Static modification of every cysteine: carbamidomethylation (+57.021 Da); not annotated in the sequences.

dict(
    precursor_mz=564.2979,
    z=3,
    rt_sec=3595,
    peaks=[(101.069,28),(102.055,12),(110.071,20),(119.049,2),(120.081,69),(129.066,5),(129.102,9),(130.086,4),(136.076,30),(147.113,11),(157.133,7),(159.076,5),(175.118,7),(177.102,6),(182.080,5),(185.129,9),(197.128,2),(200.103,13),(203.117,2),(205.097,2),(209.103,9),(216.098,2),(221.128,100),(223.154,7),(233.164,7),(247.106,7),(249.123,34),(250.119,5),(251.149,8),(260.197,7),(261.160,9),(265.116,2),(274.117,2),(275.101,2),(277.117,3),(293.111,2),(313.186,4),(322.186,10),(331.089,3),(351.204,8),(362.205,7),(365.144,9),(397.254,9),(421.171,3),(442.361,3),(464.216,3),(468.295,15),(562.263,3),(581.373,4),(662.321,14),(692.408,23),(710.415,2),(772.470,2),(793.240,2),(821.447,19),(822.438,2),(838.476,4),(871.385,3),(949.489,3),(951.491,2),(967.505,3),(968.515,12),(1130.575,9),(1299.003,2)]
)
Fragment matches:
102.055 Imm-E
110.071 Imm-H
120.081 Imm-F
129.102 y1-H2O
130.086 y1-NH3
136.076 Imm-Y
147.113 y1
157.133 int IA-CO
185.129 int IA
200.103 int AQ
209.103 int AH
221.128 a2
223.154 int HI-CO
233.164 int FI-CO
249.123 b2
251.149 int HI
260.197 y2
261.160 int FI
265.116 int YE-CO
275.101 int YE-H2O
293.111 int YE
313.186 int IAQ
322.186 int IAH
362.205 b3
397.254 y3
421.171 int QYE
468.295 y4
581.373 y5
692.408 y6-H2O
710.415 y6
821.447 y7-NH3
838.476 y7
949.489 y8-H2O
967.505 y8
1130.575 y9
Sequence: TFIAQYEQEIAHIK [99%]
Mods: none
Theoretical neutral mass: 1689.8726 Da
Error: -0.4 ppm
Matched intensity: 76%
Cleavages seen: 11 of 13
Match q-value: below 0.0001
Protein: Phosphoenolpyruvate synthase (HMPREF9195_01206, A0AA87NR05)
Location: 421-434
Order taken from the database: T1-F2, A4-Q5

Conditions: Recorded for this sample: material: cell pellet. Enzyme: trypsin. Mass spectrometer used: Q Exactive.